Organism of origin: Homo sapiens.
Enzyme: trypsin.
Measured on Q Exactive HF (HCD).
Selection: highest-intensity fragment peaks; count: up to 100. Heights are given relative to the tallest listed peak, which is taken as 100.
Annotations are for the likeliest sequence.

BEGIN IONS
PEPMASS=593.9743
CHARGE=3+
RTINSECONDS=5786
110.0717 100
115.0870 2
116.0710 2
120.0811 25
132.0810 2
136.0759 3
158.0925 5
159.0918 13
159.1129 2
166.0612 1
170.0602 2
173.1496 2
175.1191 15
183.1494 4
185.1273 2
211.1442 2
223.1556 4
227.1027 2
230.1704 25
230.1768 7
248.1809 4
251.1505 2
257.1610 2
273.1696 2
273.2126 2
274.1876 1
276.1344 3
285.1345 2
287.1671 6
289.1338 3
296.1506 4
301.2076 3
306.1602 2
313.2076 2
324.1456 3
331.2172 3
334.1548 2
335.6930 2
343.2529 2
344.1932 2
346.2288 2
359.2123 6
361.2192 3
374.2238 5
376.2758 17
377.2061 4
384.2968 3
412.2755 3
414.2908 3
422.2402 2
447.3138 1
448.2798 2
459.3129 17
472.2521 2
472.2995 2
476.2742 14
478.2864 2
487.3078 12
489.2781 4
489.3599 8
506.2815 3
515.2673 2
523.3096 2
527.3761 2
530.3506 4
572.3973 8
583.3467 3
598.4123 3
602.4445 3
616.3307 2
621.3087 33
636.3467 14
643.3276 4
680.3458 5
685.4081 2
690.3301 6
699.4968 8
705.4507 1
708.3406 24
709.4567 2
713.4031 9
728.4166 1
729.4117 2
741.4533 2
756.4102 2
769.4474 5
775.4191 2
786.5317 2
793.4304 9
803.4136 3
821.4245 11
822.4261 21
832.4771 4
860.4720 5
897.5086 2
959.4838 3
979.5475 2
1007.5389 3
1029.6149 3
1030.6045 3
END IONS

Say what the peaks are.
175.1191 y_1 +R, 274.1876 y_2 +V, 361.2192 y_3 +S, 489.2781 y_4 +Q, 636.3467 y_5 +F, 822.4261 y_6 +W, 959.4838 y_7 +H, 359.2123 b_1 +[TMT6plex]-E, 506.2815 b_2 +F, 621.3087 b_3 +D, 708.3406 b_4 +S, 821.4245 b_5 +L, 158.0925 y_1-NH3, 257.1610 y_2-NH3, 344.1932 y_3-NH3, 472.2521 y_4-NH3, 690.3301 b_4-H2O, 331.2172 a_1, 478.2864 a_2, 680.3458 a_4, 793.4304 a_5, 223.1556 LH-CO internal, 251.1505 LH internal, 276.1344 FQ internal, 296.1506 HW-CO internal, 306.1602 WF-CO internal, 324.1456 HW internal, 334.1548 WF internal, 110.0717 Imm-H, 120.0811 Imm-F, 159.0918 Imm-W, 230.1704 whole tag

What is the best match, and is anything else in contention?
[TMT6plex]-EFDSLHWFQSVR - almost certain, 99%

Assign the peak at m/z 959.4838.
m/z 959.4838 is identified as y_7, representing the last 7 residues (HWFQSVR), charge 1+.